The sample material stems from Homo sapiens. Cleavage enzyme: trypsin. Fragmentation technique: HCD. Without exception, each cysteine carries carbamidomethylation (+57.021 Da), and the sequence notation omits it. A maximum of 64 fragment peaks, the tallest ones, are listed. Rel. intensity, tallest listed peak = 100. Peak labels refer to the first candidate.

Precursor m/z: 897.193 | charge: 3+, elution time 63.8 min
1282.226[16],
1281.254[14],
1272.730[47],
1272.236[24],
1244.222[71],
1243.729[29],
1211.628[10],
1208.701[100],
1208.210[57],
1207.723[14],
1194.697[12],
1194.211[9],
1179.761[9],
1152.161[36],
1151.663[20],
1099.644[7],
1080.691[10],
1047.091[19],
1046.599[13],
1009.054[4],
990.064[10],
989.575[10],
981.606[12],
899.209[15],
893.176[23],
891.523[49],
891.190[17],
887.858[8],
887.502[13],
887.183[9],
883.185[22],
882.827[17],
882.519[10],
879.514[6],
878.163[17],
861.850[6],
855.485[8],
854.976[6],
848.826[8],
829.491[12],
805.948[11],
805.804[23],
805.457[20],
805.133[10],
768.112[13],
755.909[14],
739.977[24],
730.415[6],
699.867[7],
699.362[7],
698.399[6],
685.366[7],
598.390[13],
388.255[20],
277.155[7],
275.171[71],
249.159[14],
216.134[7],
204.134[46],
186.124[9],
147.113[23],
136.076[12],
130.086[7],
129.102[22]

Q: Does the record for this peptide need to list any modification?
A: Modifications to report: none.

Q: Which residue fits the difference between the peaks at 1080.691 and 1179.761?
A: A difference of 99.070 is observed; it matches valine (V), residue mass 99.068.

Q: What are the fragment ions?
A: [(147.11, "y1 +K"), (204.13, "y2 +G"), (275.17, "y3 +A"), (388.26, "y4 +I"), (598.39, "y6 +PL"), (981.61, "y9 +LRN"), (1080.69, "y10 +V"), (1179.76, "y11 +V"), (739.98, "y14++ +SVI"), (1099.64, "y20++"), (277.16, "b2 +YI"), (1211.63, "b10"), (699.36, "b12++ +SV"), (755.91, "b13++ +I"), (805.46, "b14++ +V"), (854.98, "b15++ +V"), (989.58, "b17++ +LR"), (1046.60, "b18++ +N"), (1151.66, "b20++ +PL"), (1208.21, "b21++ +I"), (1243.73, "b22++ +A"), (1272.24, "b23++ +G"), (129.10, "y1-H2O"), (130.09, "y1-NH3"), (186.12, "y2-H2O"), (249.16, "a2"), (891.19, "precursor-H2O+++"), (891.52, "precursor-NH3+++"), (216.13, "int SK"), (136.08, "imm(Y)"), (699.87, "b12++ isotope"), (855.49, "b15++ isotope"), (1047.09, "b18++ isotope"), (1152.16, "b20++ isotope"), (1208.70, "b21++ isotope"), (1244.22, "b22++ isotope"), (1272.73, "b23++ isotope")]

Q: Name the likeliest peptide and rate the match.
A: YISKMFLRGDSVIVVLRNPLIAGK (confidence 0.99)